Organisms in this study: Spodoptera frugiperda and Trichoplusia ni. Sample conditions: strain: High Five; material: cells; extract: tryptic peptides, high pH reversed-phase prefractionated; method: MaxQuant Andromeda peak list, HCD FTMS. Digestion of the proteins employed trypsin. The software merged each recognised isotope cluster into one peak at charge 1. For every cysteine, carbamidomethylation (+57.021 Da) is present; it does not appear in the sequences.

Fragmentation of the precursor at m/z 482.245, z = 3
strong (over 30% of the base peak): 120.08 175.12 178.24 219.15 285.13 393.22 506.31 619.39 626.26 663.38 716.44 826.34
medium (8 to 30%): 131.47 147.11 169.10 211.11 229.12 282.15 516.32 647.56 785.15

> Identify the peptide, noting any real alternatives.
1. HFPEDAELLFAR (99%)

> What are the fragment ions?
imm. F	120.08
y_1	175.12
b_2	285.13
y_3	393.22
y_4	506.31
y_5	619.39
b_5	626.26
b_7	826.34

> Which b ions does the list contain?
b2, b5 and b7.

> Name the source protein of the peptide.
CLIP-associating protein isoform X1 (LOC113500354, A0A7E5W8E6, Trichoplusia ni), residues 545 to 556.

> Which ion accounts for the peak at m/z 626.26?
Peak at m/z 626.26, assigned b_5: the first 5 residues (HFPED), charge 1+.

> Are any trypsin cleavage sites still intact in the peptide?
There are none.